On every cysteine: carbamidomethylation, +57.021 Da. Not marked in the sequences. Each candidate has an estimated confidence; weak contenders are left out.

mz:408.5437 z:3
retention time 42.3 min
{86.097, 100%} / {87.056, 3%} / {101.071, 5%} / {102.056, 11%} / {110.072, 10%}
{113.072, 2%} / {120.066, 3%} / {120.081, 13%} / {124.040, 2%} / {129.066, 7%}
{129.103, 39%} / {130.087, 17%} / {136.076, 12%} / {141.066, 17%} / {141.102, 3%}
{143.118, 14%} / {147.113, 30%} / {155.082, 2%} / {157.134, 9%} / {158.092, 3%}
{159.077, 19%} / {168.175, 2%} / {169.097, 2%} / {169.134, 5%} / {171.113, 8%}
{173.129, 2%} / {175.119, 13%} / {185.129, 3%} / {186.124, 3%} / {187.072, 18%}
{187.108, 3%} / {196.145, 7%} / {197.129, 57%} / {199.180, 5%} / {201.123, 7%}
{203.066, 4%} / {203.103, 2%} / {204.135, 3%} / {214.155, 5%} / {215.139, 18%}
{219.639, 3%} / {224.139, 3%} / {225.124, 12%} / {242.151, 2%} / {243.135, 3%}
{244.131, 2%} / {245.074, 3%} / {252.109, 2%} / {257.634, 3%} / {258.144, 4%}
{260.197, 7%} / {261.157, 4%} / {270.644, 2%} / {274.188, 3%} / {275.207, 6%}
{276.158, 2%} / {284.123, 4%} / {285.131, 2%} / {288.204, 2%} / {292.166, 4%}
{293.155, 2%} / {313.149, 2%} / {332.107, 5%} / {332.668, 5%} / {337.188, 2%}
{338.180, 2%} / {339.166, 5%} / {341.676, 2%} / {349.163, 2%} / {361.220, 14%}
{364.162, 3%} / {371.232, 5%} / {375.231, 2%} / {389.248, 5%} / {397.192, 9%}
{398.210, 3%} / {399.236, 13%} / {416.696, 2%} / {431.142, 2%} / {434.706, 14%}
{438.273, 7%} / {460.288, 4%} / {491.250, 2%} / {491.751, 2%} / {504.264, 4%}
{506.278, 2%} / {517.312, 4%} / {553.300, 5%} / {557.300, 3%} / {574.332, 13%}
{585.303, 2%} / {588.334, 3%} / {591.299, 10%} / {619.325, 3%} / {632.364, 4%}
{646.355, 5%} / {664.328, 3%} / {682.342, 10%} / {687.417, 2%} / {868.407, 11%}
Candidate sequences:
1. ELIGEEDYKK, probability 99%
PTMs: none; Formula: C54H86N12O20; Calculated monoisotopic mass: 1222.6081 Da; Precursor error: +0.9 ppm; Matched intensity: 42%; Backbone bonds with an ion: 7 of 9; Measured neutral mass: 1222.609 Da; Order not fixed by the main ion series: E1-L2, G4-E5
Peaks accounted for: 86.097 [imm L/I]; 102.056 [a1]; 129.103 [y1-H2O]; 130.087 [y1-NH3]; 136.076 [imm Y]; 147.113 [y1]; 215.139 [a2]; 219.639 [y3++]; 225.124 [b2-H2O]; 243.135 [b2]; 275.207 [y2]; 332.668 [y5-H2O++]; 341.676 [y5++]; 397.192 [y6-H2O++]; 431.142 [internal-GEED]; 434.706 [y7++]; 438.273 [y3]; 491.250 [y8++]; 491.751 [y8++ iso1]; 553.300 [y4]; 664.328 [y5-H2O]; 682.342 [y5]; 868.407 [y7]
Probably co-isolated: QLNVSVR (2+), giving 175.119 [y1]; 242.151 [b2]; 274.188 [y2]; 361.220 [y3]; 460.288 [y4]; 574.332 [y5]; 687.417 [y6]

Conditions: The study's record names Caenorhabditis elegans and Homo sapiens. The proteins were cleaved with trypsin. Instrument: Q Exactive HF; fragmentation: HCD.